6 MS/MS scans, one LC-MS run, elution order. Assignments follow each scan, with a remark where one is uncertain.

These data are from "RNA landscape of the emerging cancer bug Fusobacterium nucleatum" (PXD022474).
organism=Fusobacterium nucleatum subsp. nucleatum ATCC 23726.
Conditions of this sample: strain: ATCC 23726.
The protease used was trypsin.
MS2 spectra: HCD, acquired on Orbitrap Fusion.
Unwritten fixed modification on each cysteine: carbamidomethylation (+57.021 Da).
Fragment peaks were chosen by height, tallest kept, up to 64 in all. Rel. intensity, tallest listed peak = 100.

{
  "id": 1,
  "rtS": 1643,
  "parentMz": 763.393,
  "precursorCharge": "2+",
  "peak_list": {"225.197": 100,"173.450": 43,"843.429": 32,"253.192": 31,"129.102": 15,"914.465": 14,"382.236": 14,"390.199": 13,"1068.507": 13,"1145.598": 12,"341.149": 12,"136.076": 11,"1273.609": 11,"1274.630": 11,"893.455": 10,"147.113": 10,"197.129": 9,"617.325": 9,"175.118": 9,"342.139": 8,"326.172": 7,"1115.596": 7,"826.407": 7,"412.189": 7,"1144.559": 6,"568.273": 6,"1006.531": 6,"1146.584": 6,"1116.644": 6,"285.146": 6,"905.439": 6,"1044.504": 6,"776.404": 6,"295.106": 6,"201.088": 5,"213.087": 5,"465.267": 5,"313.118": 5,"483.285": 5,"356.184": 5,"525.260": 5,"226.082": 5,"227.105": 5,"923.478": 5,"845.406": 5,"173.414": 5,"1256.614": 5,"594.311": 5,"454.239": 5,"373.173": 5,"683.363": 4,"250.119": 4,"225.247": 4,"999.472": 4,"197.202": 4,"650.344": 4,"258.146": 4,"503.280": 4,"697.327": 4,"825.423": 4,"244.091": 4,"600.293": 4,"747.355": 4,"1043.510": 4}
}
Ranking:
1. (+26)-LIETEAPENINEK (prob. 0.85)
Mods: an acetaldehyde adduct on the N-terminus
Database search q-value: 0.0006
Residues the ladder does not order: L1-I2, P7-E8, N11-E12
Explained peaks:
a2 225.197
y7 843.429
b2 253.192
y1-H2O 129.102
y8 914.465
b3 382.236
y3 390.199
PEN internal 341.149
y11 1273.609
y1 147.113
y5 617.325
y7-NH3 826.407
y10 1144.559
PENIN internal 568.273
EA internal 201.088
b4-H2O 465.267
b4 483.285
PE internal 227.105
b5-H2O 594.311
y3-NH3 373.173
b6 683.363
y2-H2O 258.146
y4 503.280
y7-H2O 825.423
y5-NH3 600.293
y9 1043.510

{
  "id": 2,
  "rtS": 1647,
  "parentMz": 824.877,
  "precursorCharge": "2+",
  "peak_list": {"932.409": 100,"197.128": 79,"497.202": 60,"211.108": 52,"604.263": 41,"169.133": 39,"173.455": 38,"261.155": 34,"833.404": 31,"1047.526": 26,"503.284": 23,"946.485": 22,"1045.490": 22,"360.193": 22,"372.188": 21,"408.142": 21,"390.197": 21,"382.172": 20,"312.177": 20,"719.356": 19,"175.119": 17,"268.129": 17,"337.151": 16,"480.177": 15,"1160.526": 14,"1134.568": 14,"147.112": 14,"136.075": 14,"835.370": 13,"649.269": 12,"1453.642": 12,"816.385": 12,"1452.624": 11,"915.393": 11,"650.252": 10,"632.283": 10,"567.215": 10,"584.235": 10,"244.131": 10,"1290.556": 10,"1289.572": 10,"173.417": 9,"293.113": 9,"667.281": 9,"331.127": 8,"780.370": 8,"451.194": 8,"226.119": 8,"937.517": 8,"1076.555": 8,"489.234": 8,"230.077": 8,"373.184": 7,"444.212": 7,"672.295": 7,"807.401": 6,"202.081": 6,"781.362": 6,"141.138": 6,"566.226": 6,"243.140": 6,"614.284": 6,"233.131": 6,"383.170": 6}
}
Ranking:
1. (+26)-VAYEDIPYCAEHR (prob. 0.85)
Mods: an acetaldehyde adduct on the N-terminus
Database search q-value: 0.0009
Residues the ladder does not order: V1-A2, P7-Y8, C9-E11
Explained peaks:
y7 932.409
b2 197.128
b5 604.263
a2 169.133
y8 1045.490
b3 360.193
YED internal 408.142
y2 312.177
y1 175.119
y9 1160.526
immonium Y 136.075
y11 1452.624
y7-NH3 915.393
y10 1289.572
b4 489.234
y5 672.295

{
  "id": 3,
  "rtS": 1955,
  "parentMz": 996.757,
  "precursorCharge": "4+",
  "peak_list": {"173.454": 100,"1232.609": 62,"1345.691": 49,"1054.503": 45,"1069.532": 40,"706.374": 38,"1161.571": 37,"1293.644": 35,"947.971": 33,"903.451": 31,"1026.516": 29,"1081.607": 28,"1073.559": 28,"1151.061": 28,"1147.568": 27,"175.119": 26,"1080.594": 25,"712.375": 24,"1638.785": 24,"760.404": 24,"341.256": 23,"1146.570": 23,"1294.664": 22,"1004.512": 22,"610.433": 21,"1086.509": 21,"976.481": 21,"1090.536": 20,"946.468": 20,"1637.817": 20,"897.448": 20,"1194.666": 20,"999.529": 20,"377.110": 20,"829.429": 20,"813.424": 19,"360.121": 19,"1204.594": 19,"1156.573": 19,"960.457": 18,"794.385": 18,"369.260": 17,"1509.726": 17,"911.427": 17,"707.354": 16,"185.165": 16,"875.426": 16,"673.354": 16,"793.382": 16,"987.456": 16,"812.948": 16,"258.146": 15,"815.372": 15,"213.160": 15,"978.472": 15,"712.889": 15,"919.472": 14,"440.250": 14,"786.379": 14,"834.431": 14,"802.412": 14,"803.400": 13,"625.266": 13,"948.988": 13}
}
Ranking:
1. IKVIGVGGGGGN(deam)AINDM(ox)LYSGVTGVEYIAANTDKQDLEK (prob. 0.75)
Explained peaks:
y11 1232.609
y12 1345.691
y20 2+ 1069.532
y10 1161.571
y17 2+ 947.971
b13 1081.607
y21 2+ 1151.061
b16 2+ 712.375
b3 341.256
b6 610.433
y8 976.481
y9 1090.536
y14 1637.817
y16 2+ 897.448
b14 1194.666
NDM(ox) internal 377.110
y12 2+ 673.354
y2-H2O 258.146

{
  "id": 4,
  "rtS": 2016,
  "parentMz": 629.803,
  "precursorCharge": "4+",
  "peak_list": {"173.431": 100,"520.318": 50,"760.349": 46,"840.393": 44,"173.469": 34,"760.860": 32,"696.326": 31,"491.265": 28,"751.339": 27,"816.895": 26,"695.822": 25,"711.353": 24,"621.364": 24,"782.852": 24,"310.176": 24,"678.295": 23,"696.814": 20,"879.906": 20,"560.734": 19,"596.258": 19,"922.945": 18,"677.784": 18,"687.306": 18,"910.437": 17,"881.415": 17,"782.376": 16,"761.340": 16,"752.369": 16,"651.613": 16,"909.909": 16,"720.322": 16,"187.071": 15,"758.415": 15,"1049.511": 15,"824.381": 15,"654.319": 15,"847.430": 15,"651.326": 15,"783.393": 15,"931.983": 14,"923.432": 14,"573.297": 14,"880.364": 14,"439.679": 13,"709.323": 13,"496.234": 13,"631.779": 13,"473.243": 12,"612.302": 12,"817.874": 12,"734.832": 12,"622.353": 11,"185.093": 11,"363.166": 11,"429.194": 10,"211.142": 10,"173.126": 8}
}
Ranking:
1. KSQFYGEIEAYLYQHTPLYK, carrying a potassium ion in place of a proton (+37.956 Da) at an undetermined site (prob. 0.90)
Explained peaks:
y4 520.318
b7 840.393
b4 491.265
b6 711.353
y5 621.364
y2 310.176
b14 2+ 879.906
b9 2+ 560.734
b10 2+ 596.258
y15-H2O 2+ 922.945
b11 2+ 677.784
y12 2+ 782.376
y6 758.415
b5 654.319
y15-NH3 2+ 923.432
y9-NH3 2+ 573.297
b4-H2O 473.243
SQF internal 363.166

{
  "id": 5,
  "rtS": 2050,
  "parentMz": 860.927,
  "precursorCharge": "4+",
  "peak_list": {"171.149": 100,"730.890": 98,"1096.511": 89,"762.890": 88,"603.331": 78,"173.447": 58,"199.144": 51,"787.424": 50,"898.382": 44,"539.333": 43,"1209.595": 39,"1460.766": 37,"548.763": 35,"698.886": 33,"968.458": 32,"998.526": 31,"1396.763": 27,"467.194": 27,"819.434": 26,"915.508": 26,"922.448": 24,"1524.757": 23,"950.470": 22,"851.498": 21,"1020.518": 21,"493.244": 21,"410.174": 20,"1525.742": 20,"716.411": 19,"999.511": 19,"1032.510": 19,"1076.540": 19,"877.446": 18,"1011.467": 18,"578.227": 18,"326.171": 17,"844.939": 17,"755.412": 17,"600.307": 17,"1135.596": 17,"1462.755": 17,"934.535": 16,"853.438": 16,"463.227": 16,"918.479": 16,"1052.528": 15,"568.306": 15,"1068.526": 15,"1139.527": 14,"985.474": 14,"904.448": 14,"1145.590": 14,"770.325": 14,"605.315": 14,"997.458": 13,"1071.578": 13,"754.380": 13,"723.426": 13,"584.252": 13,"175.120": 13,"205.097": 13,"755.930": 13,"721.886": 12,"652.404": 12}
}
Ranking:
1. VVAM(ox)DLHADQIQGFFDIPLDHM(diox)QALPLMAR (prob. 0.30)
2. VVAM(ox)DLHADQIQGFFDIPLDHMQALPLM(diox)AR (prob. 0.10)
Explained peaks for the first candidate:
a2 171.149
b10 1096.511
y13 2+ 762.890
b2 199.144
b11 1209.595
b10 2+ 548.763
b9 968.458
GFFD internal 467.194
y14 2+ 819.434
y13 1524.757
y16 2+ 950.470
FFD internal 410.174
b10-CH4SO 1032.510
DIP internal 326.171
y10 2+ 600.307
b8 853.438
y18 2+ 1052.528
y13-NH3 2+ 754.380
y1 175.120

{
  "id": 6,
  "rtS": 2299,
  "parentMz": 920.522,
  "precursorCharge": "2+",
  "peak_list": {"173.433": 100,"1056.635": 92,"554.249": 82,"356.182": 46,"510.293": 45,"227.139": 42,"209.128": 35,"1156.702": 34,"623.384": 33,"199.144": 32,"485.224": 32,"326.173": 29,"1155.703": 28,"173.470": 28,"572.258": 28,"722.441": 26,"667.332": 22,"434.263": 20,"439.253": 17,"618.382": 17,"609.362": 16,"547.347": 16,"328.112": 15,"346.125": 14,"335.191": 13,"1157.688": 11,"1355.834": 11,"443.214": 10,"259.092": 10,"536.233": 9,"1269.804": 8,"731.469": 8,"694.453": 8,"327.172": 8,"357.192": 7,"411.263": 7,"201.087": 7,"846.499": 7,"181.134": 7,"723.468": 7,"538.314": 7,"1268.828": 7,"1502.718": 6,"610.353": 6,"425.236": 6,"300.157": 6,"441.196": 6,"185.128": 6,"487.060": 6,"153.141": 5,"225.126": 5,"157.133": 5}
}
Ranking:
1. (ac)-LAEESIVPLDIAIVSTK (prob. 0.90)
Mods: acetylation on the N-terminus
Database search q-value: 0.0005
Residues the ladder does not order: L1-A2, P8-L9, S15-K17
Explained peaks:
y10 1056.635
b5-H2O 554.249
b3 356.182
PLDIA internal 510.293
b2 227.139
b2-H2O 209.128
y11 isotope 1156.702
a2 199.144
b4 485.224
PLD internal 326.173
y11 1155.703
b5 572.258
b6-H2O 667.332
y4 434.263
PLDI internal 439.253
y6 618.382
y5 547.347
EES internal 346.125
y3 335.191
y13 1355.834
EE internal 259.092
y7 731.469
AE internal 201.087
y8 846.499
DIA internal 300.157
IA internal 185.128
IA-CO internal 157.133